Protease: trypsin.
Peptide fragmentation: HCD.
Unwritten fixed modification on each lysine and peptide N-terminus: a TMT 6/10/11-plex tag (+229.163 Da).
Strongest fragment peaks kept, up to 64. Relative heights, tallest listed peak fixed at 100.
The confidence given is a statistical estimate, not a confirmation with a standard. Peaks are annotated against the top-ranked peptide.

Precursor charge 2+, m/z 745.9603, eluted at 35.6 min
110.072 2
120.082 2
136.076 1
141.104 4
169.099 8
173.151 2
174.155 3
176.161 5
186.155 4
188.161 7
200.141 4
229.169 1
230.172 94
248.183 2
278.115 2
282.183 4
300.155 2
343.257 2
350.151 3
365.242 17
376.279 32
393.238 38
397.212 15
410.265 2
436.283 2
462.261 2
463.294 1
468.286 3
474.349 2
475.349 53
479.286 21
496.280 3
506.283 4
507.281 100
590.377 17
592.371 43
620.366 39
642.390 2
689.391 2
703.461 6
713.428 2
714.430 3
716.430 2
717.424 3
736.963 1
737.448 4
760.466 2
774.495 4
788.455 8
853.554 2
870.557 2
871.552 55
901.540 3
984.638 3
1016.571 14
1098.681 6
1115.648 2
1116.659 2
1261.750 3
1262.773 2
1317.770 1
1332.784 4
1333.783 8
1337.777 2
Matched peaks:
ion	m/z
y(1) +K	376.279
y(2) +V	475.349
y(3) +D	590.377
y(4) +I	703.461
y(5) +A	774.495
y(6) +P	871.552
y(6)^2	436.283
y(7) +I	984.638
y(8) +N	1098.681
b(1) +Y	393.238
b(2) +N	507.281
b(3) +I	620.366
b(4) +P	717.424
b(5) +A	788.455
b(6) +I	901.540
b(7) +D	1016.571
b(8) +V	1115.648
a(1)	365.242
a(2)	479.286
a(3)	592.371
a(5)	760.466
parent-17^2	737.448
internal-PA-28	141.104
internal-PA	169.099
internal-IPA	282.183
internal-PAID	397.212
internal-PAIDV	496.280
imm(Y)	136.076
whole tag	230.172
b(8)+i	1116.659
Top candidate: YNIPAIDVK
Conf.: 0.99
Could also be: none in contention
PTMs: only the fixed ones
Elemental formula: C64[13C]8H117N13[15N]2O18
Precursor mass error: +10.1 ppm
Share of listed intensity explained: 87%
Cleavages seen: 8 of 8
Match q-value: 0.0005
Observed mass: 1489.906 Da
Stretches of unproven order: none